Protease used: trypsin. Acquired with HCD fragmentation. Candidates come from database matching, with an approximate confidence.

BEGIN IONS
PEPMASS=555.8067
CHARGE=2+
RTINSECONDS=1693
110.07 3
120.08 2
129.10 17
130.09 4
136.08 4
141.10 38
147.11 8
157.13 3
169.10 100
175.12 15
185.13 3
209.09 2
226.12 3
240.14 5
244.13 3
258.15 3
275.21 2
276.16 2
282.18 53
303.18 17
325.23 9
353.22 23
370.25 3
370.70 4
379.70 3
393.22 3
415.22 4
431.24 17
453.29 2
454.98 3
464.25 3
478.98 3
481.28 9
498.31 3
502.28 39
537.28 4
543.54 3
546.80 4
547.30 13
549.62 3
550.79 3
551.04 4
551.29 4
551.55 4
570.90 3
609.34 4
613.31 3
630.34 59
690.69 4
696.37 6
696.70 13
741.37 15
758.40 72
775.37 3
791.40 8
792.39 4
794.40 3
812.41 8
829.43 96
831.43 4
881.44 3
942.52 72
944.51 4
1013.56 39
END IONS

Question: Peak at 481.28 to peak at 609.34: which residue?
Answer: A difference of 128.06 is observed; it matches glutamine (Q), residue mass 128.06.

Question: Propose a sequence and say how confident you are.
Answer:
- PALAQQAQGAR | 0.99

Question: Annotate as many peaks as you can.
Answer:
169.10: b2
829.43: y8
942.52: y9
758.40: y7
630.34: y6
282.18: b3
1013.56: y10
502.28: y5
141.10: a2
353.22: b4
431.24: y4
303.18: y3
175.12: y1
741.37: y7-NH3
547.30: prec-NH3(2+)
481.28: b5
325.23: a4
812.41: y8-NH3
546.80: prec-H2O(2+)
609.34: b6
415.22: y8(2+)
157.13: internal AL-CO
185.13: internal AL
464.25: b5-NH3
379.70: y7(2+)
613.31: y6-NH3
453.29: a5

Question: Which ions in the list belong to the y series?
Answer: y1, y3, y4, y5, y6, y7, y8, y9 and y10.

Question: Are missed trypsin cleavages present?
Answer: None.